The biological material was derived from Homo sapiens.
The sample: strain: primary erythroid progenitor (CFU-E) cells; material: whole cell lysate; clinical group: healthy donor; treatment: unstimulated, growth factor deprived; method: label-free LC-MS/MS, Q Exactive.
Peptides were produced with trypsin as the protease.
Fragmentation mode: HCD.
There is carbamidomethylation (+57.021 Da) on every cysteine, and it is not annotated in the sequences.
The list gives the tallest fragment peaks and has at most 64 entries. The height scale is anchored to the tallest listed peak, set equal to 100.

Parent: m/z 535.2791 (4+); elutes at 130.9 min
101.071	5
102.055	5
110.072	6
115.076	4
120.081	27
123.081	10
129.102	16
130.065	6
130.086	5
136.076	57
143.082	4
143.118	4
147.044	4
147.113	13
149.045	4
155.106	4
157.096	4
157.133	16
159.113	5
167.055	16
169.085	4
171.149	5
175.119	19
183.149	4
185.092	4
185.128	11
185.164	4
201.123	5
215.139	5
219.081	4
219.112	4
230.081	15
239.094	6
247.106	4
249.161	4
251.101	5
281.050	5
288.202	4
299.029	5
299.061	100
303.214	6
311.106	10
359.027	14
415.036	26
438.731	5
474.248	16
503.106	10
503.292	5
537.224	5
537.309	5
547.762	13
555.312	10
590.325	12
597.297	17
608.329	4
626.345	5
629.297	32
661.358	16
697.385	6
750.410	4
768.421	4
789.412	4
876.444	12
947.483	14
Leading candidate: SPISVAAAAIYM[+15.9949]ASQASAEKR - very high
Calculated mass: 2137.0838 Da | Error: +1.7 ppm | Bonds covered: 15 of 20 | Measured neutral mass: 2137.087 Da | Order taken from the database: S1-P2, I3-A6, A18-E19
Assigned peaks: 101.07 -> immonium Q; 102.06 -> immonium E; 136.08 -> immonium Y; 157.10 -> a2; 175.12 -> y1; 185.09 -> b2; 303.21 -> y2; 438.73 -> y8(2+); 474.25 -> y9(2+); 503.29 -> y4; 537.31 -> b6-H2O; 547.76 -> y10(2+); 555.31 -> b6; 590.33 -> y5; 597.30 -> y11-CH4SO(2+); 608.33 -> b7-H2O; 626.35 -> b7; 629.30 -> y11(2+); 661.36 -> y6; 697.39 -> b8; 750.41 -> b9-H2O; 768.42 -> b9; 789.41 -> y7; 876.44 -> y8; 947.48 -> y9